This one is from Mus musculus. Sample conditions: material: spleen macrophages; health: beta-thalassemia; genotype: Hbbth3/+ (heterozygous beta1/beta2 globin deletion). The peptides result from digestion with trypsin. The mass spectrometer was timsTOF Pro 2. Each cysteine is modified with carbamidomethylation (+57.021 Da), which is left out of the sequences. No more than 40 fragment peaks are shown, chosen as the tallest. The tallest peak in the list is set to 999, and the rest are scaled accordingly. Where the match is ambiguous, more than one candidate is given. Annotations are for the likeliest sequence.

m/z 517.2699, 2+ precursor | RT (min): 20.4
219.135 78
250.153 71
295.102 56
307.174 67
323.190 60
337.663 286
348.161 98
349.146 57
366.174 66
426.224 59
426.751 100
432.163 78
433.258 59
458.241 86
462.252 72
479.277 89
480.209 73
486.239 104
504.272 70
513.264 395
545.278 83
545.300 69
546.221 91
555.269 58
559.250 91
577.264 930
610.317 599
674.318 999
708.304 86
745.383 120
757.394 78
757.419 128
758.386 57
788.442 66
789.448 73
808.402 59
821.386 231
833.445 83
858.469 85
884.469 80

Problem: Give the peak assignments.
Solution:
m/z 480.209: y4
m/z 577.264: y5 +P
m/z 674.318: y6 +P
m/z 337.663: y6++
m/z 821.386: y7 +F
m/z 758.386: b7
m/z 513.264: y5-CH4SO
m/z 559.250: y5-H2O
m/z 610.317: y6-CH4SO

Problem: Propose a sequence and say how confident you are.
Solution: LVFPPGM(ox)EK
Posterior probability: 99%

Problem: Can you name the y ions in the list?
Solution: y4, y5, y6 and y7.

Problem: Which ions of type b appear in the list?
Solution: b7.